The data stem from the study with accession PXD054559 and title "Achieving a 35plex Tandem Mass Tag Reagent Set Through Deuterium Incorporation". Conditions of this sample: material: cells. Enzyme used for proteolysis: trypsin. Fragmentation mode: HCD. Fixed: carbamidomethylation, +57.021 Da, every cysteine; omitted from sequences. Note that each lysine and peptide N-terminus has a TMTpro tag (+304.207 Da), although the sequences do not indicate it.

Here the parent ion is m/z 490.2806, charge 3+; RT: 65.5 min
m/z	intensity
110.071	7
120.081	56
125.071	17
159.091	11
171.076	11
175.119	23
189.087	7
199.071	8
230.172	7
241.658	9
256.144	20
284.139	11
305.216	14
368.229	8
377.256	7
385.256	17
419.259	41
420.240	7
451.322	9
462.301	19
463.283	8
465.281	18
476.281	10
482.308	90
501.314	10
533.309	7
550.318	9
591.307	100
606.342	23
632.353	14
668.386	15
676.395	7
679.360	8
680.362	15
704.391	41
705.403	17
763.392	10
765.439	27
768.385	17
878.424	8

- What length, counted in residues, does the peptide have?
  Length: 10 residues.

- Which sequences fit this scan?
  NGDLPWPPLR (0.99)

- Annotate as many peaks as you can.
  immonium W (159.091) | y1 (175.119) | y4++ (241.658) | internal PW-CO (256.144) | internal PW (284.139) | cleaved tag (305.216) | y3-NH3 (368.229) | y3 (385.256) | b1 (419.259) | y4-NH3 (465.281) | b2 (476.281) | y4 (482.308) | b3 (591.307) | y5 (668.386) | a4 (676.395) | b4 (704.391) | y6 (765.439)

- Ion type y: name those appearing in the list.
  y1, y3, y4, y5 and y6.

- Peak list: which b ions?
  b1, b2, b3 and b4.